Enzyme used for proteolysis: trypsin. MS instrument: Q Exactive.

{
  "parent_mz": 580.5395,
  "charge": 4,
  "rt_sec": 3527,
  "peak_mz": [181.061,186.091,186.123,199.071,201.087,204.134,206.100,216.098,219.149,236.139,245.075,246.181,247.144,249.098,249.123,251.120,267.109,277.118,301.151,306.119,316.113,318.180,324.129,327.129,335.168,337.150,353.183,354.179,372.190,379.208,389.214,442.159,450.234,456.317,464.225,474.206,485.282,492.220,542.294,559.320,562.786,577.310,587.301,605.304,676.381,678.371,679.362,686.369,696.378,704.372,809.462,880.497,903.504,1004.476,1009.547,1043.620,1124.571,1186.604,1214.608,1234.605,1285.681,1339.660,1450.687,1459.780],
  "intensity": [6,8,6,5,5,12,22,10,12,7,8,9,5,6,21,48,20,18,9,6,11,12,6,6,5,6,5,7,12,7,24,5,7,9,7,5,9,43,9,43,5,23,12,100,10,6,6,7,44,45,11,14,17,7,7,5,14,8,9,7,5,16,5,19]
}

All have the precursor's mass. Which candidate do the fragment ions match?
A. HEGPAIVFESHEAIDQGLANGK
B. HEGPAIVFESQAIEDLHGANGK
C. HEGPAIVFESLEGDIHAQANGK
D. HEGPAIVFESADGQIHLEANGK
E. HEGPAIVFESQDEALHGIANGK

Chosen: E (HEGPAIVFESQDEALHGIANGK). b and y ions matched in the spectrum: 10 for A, 12 for B, 9 for C, 10 for D and 16 for E.

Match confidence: 0.99
Fragment matches: 204.134 [y2+], 318.180 [y3+], 389.214 [y4+], 559.320 [y6+], 696.378 [y7+], 809.462 [y8+], 880.497 [y9+], 1009.547 [y10+], 1124.571 [y11+], 562.786 [y11++], 1339.660 [y13+], 267.109 [b2+], 324.129 [b3+], 492.220 [b5+], 605.304 [b6+], 704.372 [b7+], 186.123 [y2-H2O+], 301.151 [y3-NH3+], 372.190 [y4-NH3+], 542.294 [y6-NH3+], 1450.687 [y14-H2O+], 249.098 [b2-H2O+], 306.119 [b3-H2O+], 474.206 [b5-H2O+], 464.225 [a5+], 577.310 [a6+], 676.381 [a7+], 201.087 [EA internal], 216.098 [SQ internal], 219.149 [VF-CO internal], 245.075 [DE internal], 247.144 [VF internal], 249.123 [FE-CO internal], 277.118 [FE internal], 316.113 [DEA internal], 379.208 [ALHG internal]